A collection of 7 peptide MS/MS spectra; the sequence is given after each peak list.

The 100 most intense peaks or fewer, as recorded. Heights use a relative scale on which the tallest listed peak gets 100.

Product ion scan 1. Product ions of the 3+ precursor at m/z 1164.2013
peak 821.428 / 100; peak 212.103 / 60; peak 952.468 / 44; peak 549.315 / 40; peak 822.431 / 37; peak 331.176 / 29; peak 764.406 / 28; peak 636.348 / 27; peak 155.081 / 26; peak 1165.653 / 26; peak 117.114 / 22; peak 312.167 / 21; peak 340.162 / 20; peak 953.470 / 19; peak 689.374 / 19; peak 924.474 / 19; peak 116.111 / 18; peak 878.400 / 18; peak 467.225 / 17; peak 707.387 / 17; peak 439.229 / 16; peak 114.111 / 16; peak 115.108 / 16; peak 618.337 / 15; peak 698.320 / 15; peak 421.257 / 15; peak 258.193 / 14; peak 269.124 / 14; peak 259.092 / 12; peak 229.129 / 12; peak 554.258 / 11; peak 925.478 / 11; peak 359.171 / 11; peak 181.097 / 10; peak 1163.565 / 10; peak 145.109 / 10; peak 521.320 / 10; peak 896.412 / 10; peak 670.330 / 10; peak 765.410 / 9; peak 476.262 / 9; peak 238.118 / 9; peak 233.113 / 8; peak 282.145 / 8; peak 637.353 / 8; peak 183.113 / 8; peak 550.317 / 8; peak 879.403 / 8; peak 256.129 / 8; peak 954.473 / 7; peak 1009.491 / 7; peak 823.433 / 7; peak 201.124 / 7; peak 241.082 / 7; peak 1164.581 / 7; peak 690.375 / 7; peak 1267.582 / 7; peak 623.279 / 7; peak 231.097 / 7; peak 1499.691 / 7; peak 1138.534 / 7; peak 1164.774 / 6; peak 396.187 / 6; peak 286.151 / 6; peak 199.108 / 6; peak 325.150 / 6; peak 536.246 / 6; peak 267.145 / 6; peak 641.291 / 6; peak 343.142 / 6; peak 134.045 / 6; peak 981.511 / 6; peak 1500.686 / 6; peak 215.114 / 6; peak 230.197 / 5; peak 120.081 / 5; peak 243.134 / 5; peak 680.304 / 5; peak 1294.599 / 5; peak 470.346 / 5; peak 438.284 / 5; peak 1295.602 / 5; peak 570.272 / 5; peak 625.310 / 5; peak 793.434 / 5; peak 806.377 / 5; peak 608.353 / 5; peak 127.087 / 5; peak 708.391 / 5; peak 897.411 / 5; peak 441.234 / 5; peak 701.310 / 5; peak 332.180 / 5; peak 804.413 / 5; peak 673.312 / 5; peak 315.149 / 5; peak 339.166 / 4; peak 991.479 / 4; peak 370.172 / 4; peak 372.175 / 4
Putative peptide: [+144.1021]-LYQSAGGMPGGMPGGFPGGGAPPSGGASSGPTIEEVD, good, 90%
Ions assigned:
y1: 134.045
y2: 233.113
y16: 1499.691
b1: 258.193
b2: 421.257
b3: 549.315
b4: 636.348
b5: 707.387
b6: 764.406
b7: 821.428
b8: 952.468
b12: 1294.599
b4-H2O: 618.337
b5-H2O: 689.374
a1: 230.197
a3: 521.320
a4: 608.353
a7: 793.434
a8: 924.474
int. PGG: 212.103
int. GPT-H2O: 238.118
int. GPT: 256.129
int. PGGG: 269.124
int. PPS: 282.145
int. PPSG: 339.166
int. PGGGA: 340.162
int. GGMP: 343.142
int. PGGF: 359.171
int. PSGGA: 370.172
int. IEE: 372.175
int. PPSGG: 396.187
int. PTIE: 441.234
int. PPSGGA: 467.225
imm F: 120.081
tag ion: 145.109
tag reporter: 114.111
tag reporter: 115.108
tag reporter: 116.111
tag reporter: 117.114
b3+i: 550.317
b4+i: 637.353
b5-H2O+i: 690.375
b5+i: 708.391
b6+i: 765.410
b7+i: 822.431
b7+2i: 823.433
a8+i: 925.478
b8+i: 953.470
b8+2i: 954.473
b12+i: 1295.602
y16+i: 1500.686

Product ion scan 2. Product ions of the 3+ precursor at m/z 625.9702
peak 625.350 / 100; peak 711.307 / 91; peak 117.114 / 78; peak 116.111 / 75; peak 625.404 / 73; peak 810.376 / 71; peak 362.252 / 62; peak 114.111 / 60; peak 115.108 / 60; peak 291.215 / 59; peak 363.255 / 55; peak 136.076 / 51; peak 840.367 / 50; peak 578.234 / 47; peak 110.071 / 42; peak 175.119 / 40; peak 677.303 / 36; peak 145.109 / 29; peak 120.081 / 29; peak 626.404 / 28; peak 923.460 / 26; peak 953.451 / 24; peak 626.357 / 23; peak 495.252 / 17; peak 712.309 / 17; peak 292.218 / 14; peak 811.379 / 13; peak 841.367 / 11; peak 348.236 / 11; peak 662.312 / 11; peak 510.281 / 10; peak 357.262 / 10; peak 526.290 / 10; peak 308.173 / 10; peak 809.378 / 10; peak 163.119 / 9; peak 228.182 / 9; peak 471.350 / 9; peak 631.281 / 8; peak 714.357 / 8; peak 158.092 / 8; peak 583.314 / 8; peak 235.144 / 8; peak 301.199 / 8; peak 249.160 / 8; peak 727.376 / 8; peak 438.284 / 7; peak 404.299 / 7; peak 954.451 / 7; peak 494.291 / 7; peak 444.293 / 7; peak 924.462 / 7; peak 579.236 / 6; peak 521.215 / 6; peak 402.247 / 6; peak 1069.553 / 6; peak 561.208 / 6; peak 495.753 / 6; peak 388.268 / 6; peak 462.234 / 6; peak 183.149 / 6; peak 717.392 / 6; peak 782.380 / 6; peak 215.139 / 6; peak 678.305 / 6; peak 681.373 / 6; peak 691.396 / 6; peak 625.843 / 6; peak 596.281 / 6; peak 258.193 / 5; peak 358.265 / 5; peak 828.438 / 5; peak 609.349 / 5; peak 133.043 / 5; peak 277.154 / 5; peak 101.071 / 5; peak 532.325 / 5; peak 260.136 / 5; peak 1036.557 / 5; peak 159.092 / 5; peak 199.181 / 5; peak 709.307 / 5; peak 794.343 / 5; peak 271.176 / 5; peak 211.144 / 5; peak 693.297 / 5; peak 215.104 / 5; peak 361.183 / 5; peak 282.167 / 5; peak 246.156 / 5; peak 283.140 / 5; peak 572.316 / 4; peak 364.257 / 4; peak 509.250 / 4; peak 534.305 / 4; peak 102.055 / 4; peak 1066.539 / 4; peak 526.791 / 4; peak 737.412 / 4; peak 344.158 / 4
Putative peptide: [+144.1021]-YSNSDVIIYVGC[+57.0215]GER, firm, 99%
Ions assigned:
y1: 175.119
y3: 361.183
y4: 521.215
y5: 578.234
y6: 677.303
y7: 840.367
y8: 953.451
y9: 1066.539
b1: 308.173
b3: 509.250
b4: 596.281
b5: 711.307
b6: 810.376
b7: 923.460
y1-NH3: 158.092
y3-NH3: 344.158
y5-NH3: 561.208
b5-H2O: 693.297
a6: 782.380
int. DV: 215.104
int. IY-CO: 249.160
int. IY: 277.154
imm E: 102.055
imm C(cam): 133.043
imm Y: 136.076
tag ion: 145.109
tag reporter: 114.111
tag reporter: 115.108
tag reporter: 116.111
tag reporter: 117.114
y5+i: 579.236
y6+i: 678.305
b5+i: 712.309
b6+i: 811.379
y7+i: 841.367
b7+i: 924.462
y8+i: 954.451

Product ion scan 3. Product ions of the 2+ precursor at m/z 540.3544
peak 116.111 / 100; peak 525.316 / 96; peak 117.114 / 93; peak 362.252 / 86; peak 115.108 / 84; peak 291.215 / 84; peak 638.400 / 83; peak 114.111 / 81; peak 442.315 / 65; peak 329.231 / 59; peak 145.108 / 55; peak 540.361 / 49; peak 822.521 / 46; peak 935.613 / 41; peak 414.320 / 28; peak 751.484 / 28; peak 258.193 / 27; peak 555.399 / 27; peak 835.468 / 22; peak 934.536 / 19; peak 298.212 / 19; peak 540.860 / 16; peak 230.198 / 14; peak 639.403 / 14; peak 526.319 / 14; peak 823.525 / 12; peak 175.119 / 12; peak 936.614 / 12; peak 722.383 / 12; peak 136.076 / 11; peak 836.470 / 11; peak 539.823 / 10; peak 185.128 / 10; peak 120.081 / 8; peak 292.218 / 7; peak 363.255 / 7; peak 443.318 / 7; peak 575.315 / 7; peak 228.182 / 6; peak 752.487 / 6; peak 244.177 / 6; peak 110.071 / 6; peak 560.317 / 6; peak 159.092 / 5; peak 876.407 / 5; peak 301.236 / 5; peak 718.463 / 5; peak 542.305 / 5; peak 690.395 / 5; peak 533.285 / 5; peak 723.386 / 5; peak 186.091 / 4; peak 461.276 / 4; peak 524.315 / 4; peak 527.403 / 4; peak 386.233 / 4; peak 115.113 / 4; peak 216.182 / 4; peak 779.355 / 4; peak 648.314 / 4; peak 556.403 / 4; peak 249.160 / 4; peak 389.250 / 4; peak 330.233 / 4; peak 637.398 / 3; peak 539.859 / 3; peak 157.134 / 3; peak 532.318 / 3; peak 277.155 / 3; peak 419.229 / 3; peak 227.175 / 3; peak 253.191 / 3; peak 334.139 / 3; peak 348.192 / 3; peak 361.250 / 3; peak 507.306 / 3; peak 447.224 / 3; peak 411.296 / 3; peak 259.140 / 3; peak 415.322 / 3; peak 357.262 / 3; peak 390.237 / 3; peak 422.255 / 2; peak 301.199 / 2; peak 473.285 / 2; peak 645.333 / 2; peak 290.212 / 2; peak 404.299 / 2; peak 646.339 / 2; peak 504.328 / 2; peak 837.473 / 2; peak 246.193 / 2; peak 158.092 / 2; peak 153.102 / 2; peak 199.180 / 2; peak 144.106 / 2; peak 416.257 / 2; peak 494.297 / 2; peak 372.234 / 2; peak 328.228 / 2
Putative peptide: [+144.1021]-LAILYAK[+144.1021], firm, 99%
Ions assigned:
y1: 291.215
y2: 362.252
y3: 525.316
y4: 638.400
y5: 751.484
y6: 822.521
b1: 258.193
b2: 329.231
b3: 442.315
b4: 555.399
b5: 718.463
y3-H2O: 507.306
a1: 230.198
a2: 301.236
a3: 414.320
a4: 527.403
p^2: 540.361
int. AI-CO: 157.134
int. AI: 185.128
int. IL-CO: 199.180
int. IL: 227.175
int. LY-CO: 249.160
int. LY: 277.155
int. AIL: 298.212
int. LYA: 348.192
int. ILY: 390.237
int. AILY: 461.276
imm Y: 136.076
tag ion: 145.108
tag reporter: 114.111
tag reporter: 115.108
tag reporter: 115.113
tag reporter: 116.111
tag reporter: 117.114
y1+i: 292.218
b2+i: 330.233
y2+i: 363.255
a3+i: 415.322
b3+i: 443.318
y3+i: 526.319
p^2+i: 540.860
b4+i: 556.403
y4+i: 639.403
y5+i: 752.487
y6+i: 823.525

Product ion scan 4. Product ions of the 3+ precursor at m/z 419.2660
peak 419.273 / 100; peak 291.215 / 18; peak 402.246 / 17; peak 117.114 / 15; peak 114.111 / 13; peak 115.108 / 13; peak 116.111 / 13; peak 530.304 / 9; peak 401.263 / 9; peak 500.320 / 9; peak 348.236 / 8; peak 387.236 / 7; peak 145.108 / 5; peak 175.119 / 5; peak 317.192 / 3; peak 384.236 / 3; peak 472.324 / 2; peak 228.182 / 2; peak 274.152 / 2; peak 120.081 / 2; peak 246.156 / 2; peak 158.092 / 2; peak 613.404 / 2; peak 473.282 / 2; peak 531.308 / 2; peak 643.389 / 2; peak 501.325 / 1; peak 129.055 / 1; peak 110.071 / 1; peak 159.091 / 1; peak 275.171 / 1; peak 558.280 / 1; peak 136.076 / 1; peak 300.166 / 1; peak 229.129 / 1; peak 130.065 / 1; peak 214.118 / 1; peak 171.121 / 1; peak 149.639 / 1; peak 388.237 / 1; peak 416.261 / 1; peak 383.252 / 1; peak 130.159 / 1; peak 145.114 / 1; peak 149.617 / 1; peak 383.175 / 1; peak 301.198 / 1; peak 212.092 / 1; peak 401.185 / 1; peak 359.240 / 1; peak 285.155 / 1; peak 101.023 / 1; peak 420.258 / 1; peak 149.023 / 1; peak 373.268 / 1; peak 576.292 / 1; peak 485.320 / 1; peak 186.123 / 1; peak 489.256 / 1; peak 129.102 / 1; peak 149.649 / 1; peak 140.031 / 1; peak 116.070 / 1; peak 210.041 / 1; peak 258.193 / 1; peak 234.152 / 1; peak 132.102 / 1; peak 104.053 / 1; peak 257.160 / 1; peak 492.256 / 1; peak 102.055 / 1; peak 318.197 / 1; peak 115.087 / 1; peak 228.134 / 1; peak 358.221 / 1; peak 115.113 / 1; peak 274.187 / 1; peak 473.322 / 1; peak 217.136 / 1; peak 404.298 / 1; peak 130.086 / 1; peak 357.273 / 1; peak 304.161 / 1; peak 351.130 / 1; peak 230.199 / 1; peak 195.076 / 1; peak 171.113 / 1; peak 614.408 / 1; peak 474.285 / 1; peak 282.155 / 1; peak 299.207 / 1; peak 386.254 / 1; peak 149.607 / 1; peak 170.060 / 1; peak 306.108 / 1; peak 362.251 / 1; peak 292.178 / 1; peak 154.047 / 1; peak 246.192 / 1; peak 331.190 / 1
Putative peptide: [+144.1021]-ELLIIGGVAAR, firm, 99%
Ions assigned:
y1: 175.119
y2: 246.156
y3: 317.192
y4: 416.261
y5: 473.282
y6: 530.304
y7: 643.389
b1: 274.152
b2: 387.236
b3: 500.320
b4: 613.404
y1-NH3: 158.092
y2-NH3: 229.129
y3-NH3: 300.166
a2: 359.240
a3: 472.324
int. GGV: 214.118
int. IGG: 228.134
int. GGVA: 285.155
imm E: 102.055
tag ion: 145.108
tag reporter: 114.111
tag reporter: 115.108
tag reporter: 115.113
tag reporter: 116.111
tag reporter: 117.114
y3+i: 318.197
b2+i: 388.237
y5+i: 474.285
b3+i: 501.325
y6+i: 531.308
b4+i: 614.408

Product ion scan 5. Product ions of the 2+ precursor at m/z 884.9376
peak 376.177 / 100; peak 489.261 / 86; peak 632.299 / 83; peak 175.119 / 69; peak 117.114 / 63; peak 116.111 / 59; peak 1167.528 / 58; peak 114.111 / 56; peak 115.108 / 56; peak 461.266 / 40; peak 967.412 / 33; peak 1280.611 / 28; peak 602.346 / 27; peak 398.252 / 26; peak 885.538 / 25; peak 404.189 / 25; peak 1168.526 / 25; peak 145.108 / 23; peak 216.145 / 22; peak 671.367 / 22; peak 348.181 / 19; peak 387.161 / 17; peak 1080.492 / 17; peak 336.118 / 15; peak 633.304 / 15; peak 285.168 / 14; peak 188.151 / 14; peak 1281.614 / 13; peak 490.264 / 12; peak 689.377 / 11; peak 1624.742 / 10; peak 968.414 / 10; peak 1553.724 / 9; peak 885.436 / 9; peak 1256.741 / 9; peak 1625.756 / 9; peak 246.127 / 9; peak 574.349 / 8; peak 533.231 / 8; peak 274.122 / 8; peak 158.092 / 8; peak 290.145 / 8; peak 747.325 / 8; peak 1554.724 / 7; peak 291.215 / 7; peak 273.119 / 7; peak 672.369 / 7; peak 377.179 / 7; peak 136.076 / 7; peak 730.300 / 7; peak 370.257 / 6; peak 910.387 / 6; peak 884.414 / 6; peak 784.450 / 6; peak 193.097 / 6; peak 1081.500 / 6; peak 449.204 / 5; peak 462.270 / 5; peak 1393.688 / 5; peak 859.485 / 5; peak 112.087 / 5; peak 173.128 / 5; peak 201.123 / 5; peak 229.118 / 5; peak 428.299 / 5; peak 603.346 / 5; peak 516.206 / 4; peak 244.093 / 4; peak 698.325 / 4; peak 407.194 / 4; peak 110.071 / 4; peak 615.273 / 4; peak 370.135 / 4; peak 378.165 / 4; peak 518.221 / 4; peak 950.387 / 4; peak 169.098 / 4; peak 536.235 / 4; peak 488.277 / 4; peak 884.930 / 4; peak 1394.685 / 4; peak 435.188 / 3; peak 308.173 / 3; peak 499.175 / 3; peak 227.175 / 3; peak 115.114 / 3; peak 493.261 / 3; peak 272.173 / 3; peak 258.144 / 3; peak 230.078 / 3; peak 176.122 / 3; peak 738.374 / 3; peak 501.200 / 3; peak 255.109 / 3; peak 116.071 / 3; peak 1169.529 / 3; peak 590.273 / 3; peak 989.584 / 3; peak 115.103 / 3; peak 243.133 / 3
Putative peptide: [+144.1021]-AC[+57.0215]LISLGYDVENDR, firm, 99%
Ions assigned:
y1: 175.119
y2: 290.145
y3: 404.189
y4: 533.231
y5: 632.299
y6: 747.325
y7: 910.387
y8: 967.412
y9: 1080.492
y10: 1167.528
y11: 1280.611
y12: 1393.688
y13: 1553.724
b1: 216.145
b2: 376.177
b3: 489.261
b4: 602.346
b5: 689.377
b7: 859.485
y1-NH3: 158.092
y2-NH3: 273.119
y3-NH3: 387.161
y4-NH3: 516.206
y5-NH3: 615.273
y6-NH3: 730.300
y8-NH3: 950.387
b5-H2O: 671.367
b6-H2O: 784.450
a1: 188.151
a2: 348.181
a3: 461.266
a4: 574.349
p^2: 884.930
int. IS-CO: 173.128
int. IS: 201.123
int. LI: 227.175
int. VE: 229.118
int. ND: 230.078
int. EN: 244.093
int. C[+57.0215]L-CO: 246.127
int. SLG: 258.144
int. C[+57.0215]L: 274.122
int. GYD: 336.118
int. YDV: 378.165
int. GYDV: 435.188
int. LGYD: 449.204
imm R-NH3: 112.087
imm Y: 136.076
tag ion: 145.108
tag reporter: 114.111
tag reporter: 115.103
tag reporter: 115.108
tag reporter: 115.114
tag reporter: 116.111
tag reporter: 117.114
y1+i: 176.122
b2+i: 377.179
a3+i: 462.270
b3+i: 490.264
b4+i: 603.346
y5+i: 633.304
b5-H2O+i: 672.369
y8+i: 968.414
y9+i: 1081.500
y10+i: 1168.526
y10+2i: 1169.529
y11+i: 1281.614
y12+i: 1394.685
y13+i: 1554.724

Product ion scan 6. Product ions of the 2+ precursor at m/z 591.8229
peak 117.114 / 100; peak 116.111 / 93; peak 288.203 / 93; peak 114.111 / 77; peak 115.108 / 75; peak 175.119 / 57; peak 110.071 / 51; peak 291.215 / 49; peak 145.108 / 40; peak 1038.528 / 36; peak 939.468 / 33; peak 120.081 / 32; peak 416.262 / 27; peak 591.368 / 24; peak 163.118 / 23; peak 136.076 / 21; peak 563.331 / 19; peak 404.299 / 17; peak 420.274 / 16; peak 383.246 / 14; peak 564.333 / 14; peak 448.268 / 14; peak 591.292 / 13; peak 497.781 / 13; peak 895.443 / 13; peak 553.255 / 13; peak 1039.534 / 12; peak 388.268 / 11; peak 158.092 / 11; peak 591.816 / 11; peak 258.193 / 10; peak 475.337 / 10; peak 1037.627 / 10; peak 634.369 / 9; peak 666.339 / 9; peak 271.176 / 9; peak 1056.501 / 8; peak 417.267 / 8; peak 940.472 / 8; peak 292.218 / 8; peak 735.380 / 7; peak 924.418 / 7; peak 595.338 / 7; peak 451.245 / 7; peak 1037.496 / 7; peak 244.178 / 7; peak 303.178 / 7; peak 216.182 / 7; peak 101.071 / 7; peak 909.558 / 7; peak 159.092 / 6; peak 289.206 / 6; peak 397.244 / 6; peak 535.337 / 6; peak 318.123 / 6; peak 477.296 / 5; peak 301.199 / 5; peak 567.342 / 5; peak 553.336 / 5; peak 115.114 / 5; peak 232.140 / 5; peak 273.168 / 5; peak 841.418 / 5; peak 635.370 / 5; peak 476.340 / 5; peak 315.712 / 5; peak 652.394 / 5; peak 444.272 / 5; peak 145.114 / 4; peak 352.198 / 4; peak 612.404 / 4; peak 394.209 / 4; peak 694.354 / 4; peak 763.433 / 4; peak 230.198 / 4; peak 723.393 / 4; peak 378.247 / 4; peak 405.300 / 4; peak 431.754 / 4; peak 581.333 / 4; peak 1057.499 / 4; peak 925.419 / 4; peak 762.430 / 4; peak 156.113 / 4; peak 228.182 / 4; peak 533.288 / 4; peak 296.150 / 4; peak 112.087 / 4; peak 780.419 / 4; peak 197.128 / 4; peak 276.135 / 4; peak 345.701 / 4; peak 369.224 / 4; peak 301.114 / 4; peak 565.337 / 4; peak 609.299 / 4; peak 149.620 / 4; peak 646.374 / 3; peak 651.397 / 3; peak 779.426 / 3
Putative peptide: [+144.1021]-VGFFQGDIR, firm, 99%
Ions assigned:
y1: 175.119
y2: 288.203
y6: 735.380
y8: 939.468
b1: 244.178
b2: 301.199
b3: 448.268
b4: 595.338
b5: 723.393
b6: 780.419
b7: 895.443
y1-NH3: 158.092
y2-NH3: 271.176
a1: 216.182
a3: 420.274
a4: 567.342
int. QGD: 301.114
imm Q: 101.071
imm R-NH3: 112.087
imm F: 120.081
tag ion: 145.108
tag reporter: 114.111
tag reporter: 115.108
tag reporter: 115.114
tag reporter: 116.111
tag reporter: 117.114
y2+i: 289.206
y8+i: 940.472

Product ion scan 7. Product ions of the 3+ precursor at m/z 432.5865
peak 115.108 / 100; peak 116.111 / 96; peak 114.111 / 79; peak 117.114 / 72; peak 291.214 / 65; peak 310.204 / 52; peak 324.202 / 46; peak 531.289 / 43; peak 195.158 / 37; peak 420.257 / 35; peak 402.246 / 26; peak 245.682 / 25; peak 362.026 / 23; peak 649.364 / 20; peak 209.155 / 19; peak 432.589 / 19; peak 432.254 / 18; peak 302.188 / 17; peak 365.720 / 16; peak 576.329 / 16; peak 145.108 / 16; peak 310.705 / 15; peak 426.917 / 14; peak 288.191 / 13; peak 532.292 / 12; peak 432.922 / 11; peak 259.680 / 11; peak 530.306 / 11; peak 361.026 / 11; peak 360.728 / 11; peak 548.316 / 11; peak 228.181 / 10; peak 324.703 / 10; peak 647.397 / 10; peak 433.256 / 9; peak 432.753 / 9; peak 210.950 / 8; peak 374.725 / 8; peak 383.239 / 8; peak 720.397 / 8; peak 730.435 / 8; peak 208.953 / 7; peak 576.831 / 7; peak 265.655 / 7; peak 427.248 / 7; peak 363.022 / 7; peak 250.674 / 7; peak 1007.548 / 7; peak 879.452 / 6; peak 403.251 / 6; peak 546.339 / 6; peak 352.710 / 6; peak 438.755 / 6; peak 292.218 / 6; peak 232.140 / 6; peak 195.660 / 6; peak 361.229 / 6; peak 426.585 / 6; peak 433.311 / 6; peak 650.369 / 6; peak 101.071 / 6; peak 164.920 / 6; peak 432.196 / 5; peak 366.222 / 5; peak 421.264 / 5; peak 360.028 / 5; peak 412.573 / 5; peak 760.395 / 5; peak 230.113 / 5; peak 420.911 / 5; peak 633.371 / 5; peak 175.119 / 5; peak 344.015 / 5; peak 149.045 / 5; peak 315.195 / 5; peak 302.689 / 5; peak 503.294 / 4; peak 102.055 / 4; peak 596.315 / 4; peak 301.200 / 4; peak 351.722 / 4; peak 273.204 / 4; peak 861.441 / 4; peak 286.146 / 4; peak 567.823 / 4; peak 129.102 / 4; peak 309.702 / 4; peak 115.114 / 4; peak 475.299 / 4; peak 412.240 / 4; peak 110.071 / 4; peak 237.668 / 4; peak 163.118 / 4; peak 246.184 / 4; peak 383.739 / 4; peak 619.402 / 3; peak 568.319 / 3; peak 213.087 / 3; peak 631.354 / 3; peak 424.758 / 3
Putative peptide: [+144.1021]-K[+144.1021]TETQEK[+144.1021], good, 90%
Ions assigned:
y1: 291.214
y2: 420.257
y3: 548.316
y4: 649.364
y6: 879.452
b1^2: 209.155
b2^2: 259.680
b3: 647.397
b3^2: 324.202
b4^2: 374.725
b5^2: 438.755
y1-H2O: 273.204
y2-H2O: 402.246
y3-H2O: 530.306
y3-NH3: 531.289
y3-H2O^2: 265.655
y4-H2O: 631.354
y5-H2O: 760.395
y6-H2O: 861.441
b2-H2O^2: 250.674
b3-H2O^2: 315.195
b4-H2O: 730.435
b4-H2O^2: 365.720
a3: 619.402
p-H2O^3: 426.585
p-NH3^3: 426.917
p^3: 432.589
int. TQ: 230.113
imm Q: 101.071
imm E: 102.055
tag ion: 145.108
tag reporter: 114.111
tag reporter: 115.108
tag reporter: 115.114
tag reporter: 116.111
tag reporter: 117.114
y1+i: 292.218
b3^2+i: 324.703
b4-H2O^2+i: 366.222
y2-H2O+i: 403.251
y2+i: 421.264
p-NH3^3+i: 427.248
p^3+i: 432.922
p^3+2i: 433.256
y3-NH3+i: 532.292
y4+i: 650.369

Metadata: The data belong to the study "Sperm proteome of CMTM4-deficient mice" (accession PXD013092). The sample under study is from Mus musculus. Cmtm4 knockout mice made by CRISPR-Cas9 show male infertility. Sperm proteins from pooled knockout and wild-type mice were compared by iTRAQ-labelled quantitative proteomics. Recorded for this sample: material: sperm; itraq mix: Cmtm4 knockout and wild type. Enzymatic digestion was performed using trypsin. Recorded on Q Exactive.